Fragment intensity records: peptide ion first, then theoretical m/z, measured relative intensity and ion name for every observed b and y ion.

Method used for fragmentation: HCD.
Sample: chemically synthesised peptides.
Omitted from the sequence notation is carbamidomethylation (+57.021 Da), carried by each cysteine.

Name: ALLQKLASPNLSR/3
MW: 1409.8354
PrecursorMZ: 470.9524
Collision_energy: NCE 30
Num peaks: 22
175.119 23 y1
185.128 52 b2
262.151 15 y2
293.669 74 y5 2+
298.213 7 b3
337.185 9 y6 2+
375.235 22 y3
426.271 6 b4
489.278 47 y4
493.293 43 y9 2+
554.366 11 b5
557.322 12 y10 2+
586.331 100 y5
613.864 37 y11 2+
667.450 10 b6
670.406 3 y12 2+
673.363 52 y6
738.487 10 b7
744.400 78 y7
825.519 10 b8
857.484 57 y8
985.579 30 y9

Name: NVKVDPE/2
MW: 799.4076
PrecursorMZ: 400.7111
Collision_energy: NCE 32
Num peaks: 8
148.060 17 y1
214.119 12 b2
245.113 100 y2
342.214 5 b3
360.140 19 y3
441.282 9 b4
556.309 57 b5
587.304 31 y5

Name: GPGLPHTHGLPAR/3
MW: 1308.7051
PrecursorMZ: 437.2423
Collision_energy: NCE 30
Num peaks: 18
155.081 19 b2
175.119 7 y1
212.103 29 b3
325.187 5 b4
325.690 9 y6 2+
343.209 13 y3
376.214 9 y7 2+
444.744 20 y8 2+
456.293 3 y4
484.259 36 b10 2+
493.270 100 y9 2+
513.314 22 y5
549.812 4 y10 2+
578.323 35 y11 2+
650.373 26 y6
751.421 36 y7
888.480 6 y8
985.533 5 y9